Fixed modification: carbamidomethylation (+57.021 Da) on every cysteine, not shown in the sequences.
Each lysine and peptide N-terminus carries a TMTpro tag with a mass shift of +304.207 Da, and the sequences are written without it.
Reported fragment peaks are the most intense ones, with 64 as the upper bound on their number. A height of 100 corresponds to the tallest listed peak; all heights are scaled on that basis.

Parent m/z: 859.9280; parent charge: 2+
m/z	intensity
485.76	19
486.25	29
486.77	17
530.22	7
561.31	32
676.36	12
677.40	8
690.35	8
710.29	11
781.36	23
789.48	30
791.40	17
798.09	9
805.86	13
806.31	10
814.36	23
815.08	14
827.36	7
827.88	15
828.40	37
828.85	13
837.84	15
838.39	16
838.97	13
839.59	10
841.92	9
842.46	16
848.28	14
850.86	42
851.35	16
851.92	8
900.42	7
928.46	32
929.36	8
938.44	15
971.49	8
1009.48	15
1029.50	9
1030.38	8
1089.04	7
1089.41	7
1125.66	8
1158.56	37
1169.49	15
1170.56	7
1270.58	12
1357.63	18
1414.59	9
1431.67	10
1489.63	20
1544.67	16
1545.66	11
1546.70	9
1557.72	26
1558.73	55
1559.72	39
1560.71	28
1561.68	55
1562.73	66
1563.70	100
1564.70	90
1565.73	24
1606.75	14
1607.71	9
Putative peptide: GSTCAFTECILR
Certainty: confident
Precursor mass error: -2.2 ppm | Share of listed intensity explained: 26% | From protein: Folylpolyglutamate synthase, mitochondrial (FPGS, Q05932) | Location: 108-119 | Taxon: Homo sapiens | Measured neutral mass: 1717.841 Da | Residues whose order the peaks leave open: C9-I10
Peak identities:
y4	561.31
y5	690.35
y6	791.40
y7	938.44
y8	1009.48
y9	1169.49
y10	1270.58
y11	1357.63
b4	710.29
b5	781.36
b6	928.46
b7	1029.50
b8	1158.56
b10	1431.67
b11	1544.67
a6	900.42
prec-H2O++	850.86
b6 isotope	929.36
y9 isotope	1170.56
b11 isotope	1545.66

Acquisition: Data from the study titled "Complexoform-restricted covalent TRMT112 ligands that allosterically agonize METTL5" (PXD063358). The biological material was derived from Homo sapiens. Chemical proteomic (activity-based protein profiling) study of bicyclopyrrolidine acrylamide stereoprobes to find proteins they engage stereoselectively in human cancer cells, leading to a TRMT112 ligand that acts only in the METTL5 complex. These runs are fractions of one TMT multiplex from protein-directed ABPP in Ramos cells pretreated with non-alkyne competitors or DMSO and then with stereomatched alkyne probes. The sample: strain: Ramos; material: cells; extract: streptavidin enrichment of probe-labelled proteins (protein-directed ABPP); method: TMT multiplex, MS3, Orbitrap; multiplexed conditions: DMSO or competitors FWG-1A, FWG-1B, FWG-2A, FWG-2B (50 µM, 3 h) followed by alkyne probes FWG-3A, FWG-3B, FWG-4A, FWG-4B (10 µM, 1 h); fraction: 07. Digested with trypsin. The spectra were recorded with CID fragmentation. Fragment m/z values are accurate only to about 0.5.